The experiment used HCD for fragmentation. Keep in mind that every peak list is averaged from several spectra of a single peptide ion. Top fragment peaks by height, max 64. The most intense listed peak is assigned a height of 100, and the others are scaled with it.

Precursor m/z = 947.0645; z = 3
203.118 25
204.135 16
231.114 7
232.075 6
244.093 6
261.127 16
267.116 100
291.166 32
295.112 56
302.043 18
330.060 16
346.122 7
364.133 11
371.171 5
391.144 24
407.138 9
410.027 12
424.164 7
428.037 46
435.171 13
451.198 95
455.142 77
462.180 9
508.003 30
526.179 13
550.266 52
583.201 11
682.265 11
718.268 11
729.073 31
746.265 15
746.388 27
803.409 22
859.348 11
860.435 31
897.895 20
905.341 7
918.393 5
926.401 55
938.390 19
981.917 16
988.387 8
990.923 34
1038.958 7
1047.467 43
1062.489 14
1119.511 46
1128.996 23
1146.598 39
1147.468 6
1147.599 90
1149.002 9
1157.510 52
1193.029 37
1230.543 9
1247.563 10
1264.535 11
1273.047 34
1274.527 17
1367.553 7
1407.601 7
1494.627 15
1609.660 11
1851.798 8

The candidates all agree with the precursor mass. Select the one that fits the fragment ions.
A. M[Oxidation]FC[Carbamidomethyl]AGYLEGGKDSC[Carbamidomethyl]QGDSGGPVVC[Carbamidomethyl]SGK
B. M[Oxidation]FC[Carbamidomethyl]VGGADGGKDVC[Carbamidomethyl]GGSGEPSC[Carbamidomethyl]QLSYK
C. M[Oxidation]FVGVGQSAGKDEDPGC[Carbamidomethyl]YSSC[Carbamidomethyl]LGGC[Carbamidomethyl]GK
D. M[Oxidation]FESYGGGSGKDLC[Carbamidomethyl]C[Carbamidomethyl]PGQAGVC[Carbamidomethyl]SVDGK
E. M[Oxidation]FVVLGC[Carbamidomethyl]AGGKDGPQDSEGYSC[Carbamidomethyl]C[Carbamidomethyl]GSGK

A = M[Oxidation]FC[Carbamidomethyl]AGYLEGGKDSC[Carbamidomethyl]QGDSGGPVVC[Carbamidomethyl]SGK. Totals of matched b and y ions: 29 for A, 4 for B, 5 for C, 5 for D and 4 for E.

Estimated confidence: 99%
Assignments:
m/z 204.14: y2+
m/z 291.17: y3+
m/z 451.20: y4+
m/z 550.27: y5+
m/z 746.39: y7+
m/z 803.41: y8+
m/z 860.44: y9+
m/z 1062.49: y11+
m/z 1119.51: y12+
m/z 1247.56: y13+
m/z 1407.60: y14+
m/z 1494.63: y15+
m/z 1609.66: y16+
m/z 897.90: y18++
m/z 1851.80: y19+
m/z 926.40: y19++
m/z 990.92: y20++
m/z 1047.47: y21++
m/z 1129.00: y22++
m/z 1157.51: y23++
m/z 1193.03: y24++
m/z 1273.05: y25++
m/z 295.11: b2+
m/z 455.14: b3+
m/z 526.18: b4+
m/z 583.20: b5+
m/z 746.27: b6+
m/z 859.35: b7+
m/z 988.39: b8+
m/z 981.92: y20-H2O++
m/z 1038.96: y21-NH3++
m/z 1149.00: y23-NH3++
m/z 1264.54: y25-NH3++
m/z 231.11: b2-CH4SO+
m/z 391.14: b3-CH4SO+
m/z 462.18: b4-CH4SO+
m/z 682.27: b6-CH4SO+
m/z 267.12: a2+
m/z 718.27: a6+
m/z 232.08: int C[Carbamidomethyl]A
m/z 244.09: int EGG
m/z 346.12: int C[Carbamidomethyl]QG